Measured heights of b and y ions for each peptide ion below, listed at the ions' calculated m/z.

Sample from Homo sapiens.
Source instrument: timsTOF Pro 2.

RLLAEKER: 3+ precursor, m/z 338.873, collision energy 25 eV
270.192 30 b2+
304.162 92 y2+
383.277 81 b3+
432.257 92 y3+
454.314 84 b4+
561.299 100 y4+
632.336 60 y5+
711.451 24 b6+

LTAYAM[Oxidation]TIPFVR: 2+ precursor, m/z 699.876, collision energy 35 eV
286.176 14 b3+
421.256 20 y3+
449.239 17 b4+
518.309 100 y4+
520.277 7 b5+
631.393 28 y5+
667.312 52 b6+
732.440 31 y6+
879.476 34 y7+
881.444 21 b8+
950.513 38 y8+
1113.576 13 y9+
1184.613 7 y10+
1285.661 12 y11+

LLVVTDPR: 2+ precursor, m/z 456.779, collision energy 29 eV
227.175 49 b2+
272.172 100 y2+
326.244 36 b3+
488.246 38 y4+
587.315 56 y5+
686.383 77 y6+

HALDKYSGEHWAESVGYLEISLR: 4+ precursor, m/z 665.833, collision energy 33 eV
288.203 51 y2+
437.214 59 b4+
488.319 93 y4+
569.767 33 b10++
617.362 100 y5+
662.807 33 b11++
730.446 36 y6+
762.847 16 b13++
806.363 37 b14++
884.408 30 b16++
893.509 33 y7+
950.531 29 y8+
966.976 33 y17++
1087.003 43 b19++

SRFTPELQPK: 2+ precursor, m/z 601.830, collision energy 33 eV
244.140 73 b2+
244.166 66 y2+
485.308 38 y4+
492.257 100 b4+
711.404 70 y6+
718.352 100 b6+
831.436 80 b7+
959.495 100 b8+
959.520 80 y8+
1056.547 16 b9+

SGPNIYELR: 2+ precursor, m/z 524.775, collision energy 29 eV
288.203 15 y2+
356.156 3 b4+
417.246 20 y3+
469.241 14 b5+
580.309 100 y4+
632.304 7 b6+
693.393 36 y5+
807.436 20 y6+
904.489 3 y7+
961.510 7 y8+

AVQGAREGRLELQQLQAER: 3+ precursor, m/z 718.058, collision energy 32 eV
436.733 15 y7++
463.252 49 b9++
503.257 65 y4+
557.796 91 y9++
584.315 100 b11++
616.341 32 y5+
712.374 43 b7+
720.900 43 y12++
744.400 54 y6+
768.916 50 b14++
872.458 16 y7+
889.487 33 b16++
989.527 40 b18++

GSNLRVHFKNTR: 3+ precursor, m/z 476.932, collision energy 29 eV
259.104 17 b3+
333.190 15 y5++
372.188 41 b4+
382.712 14 b7++
390.210 59 y3+
401.720 58 y6++
518.305 100 y4+
528.289 80 b5+
529.304 40 y8++
577.315 35 b10++
585.846 32 y9++
627.357 7 b6+
642.868 24 y10++
665.373 45 y5+
764.416 17 b7+
802.432 23 y6+
901.500 33 y7+
911.485 38 b8+

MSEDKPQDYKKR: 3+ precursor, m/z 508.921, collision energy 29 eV
303.214 61 y2+
431.309 15 y3+
467.759 100 y7++
531.806 63 y8++
589.320 60 y9++
594.372 93 y4+
653.841 47 y10++
697.357 77 y11++
709.399 32 y5+
837.458 29 y6+
934.510 77 y7+

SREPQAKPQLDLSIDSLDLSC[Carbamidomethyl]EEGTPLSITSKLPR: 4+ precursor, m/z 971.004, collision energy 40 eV
351.219 64 y6++
373.183 13 b3+
385.256 33 y3+
447.743 16 b8++
451.277 68 y8++
556.345 100 y10++
598.294 59 b5+
600.383 35 y5+
606.869 51 y11++
625.828 64 b11++
635.380 33 y12++
669.331 44 b6+
682.370 79 b12++
699.901 65 y13++
701.430 52 y6+
725.886 31 b13++
782.428 32 b14++
797.426 37 b7+
814.515 28 y7+
839.942 77 b15++
940.000 80 b17++
1054.055 68 b19++
1111.683 59 y10+
1159.581 13 y21++
1212.731 13 y11+
1216.123 81 y22++
1242.108 69 b22++
1373.694 33 y25++
1385.664 13 b25++
1494.266 48 y27++
1527.838 31 y14+
1542.792 49 y28++

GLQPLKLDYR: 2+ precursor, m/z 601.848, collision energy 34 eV
299.171 59 b3+
338.182 96 y2+
453.209 12 y3+
509.308 49 b5+
566.293 83 y4+
694.388 55 y5+
750.487 35 b7+
807.472 14 y6+
904.525 100 y7+
1032.584 53 y8+

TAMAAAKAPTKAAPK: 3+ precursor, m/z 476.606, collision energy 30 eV
244.166 22 y2+
304.133 16 b3+
315.203 27 y3+
356.721 74 y7++
386.240 26 y4+
456.287 32 y9++
491.806 46 y10++
514.335 11 y5+
527.324 25 y11++
562.843 51 y12++
615.382 100 y6+
641.353 30 b14++
712.435 77 y7+
716.376 26 b8+
783.472 24 y8+
911.567 11 y9+
982.604 14 y10+
1053.641 27 y11+

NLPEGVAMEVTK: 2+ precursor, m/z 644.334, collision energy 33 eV
248.160 12 y2+
325.187 100 b3+
347.229 27 y3+
454.230 44 b4+
476.271 72 y4+
607.312 92 y5+
678.349 82 y6+
777.417 29 y7+
834.439 56 y8+
963.482 52 y9+
1060.534 69 y10+

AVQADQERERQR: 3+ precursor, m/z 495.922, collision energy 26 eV
230.143 52 y3++
370.208 11 b4+
437.236 47 y6++
501.265 53 y7++
558.779 80 y8++
592.294 98 b10++
594.297 60 y9++
658.327 100 y10++
707.861 36 y11++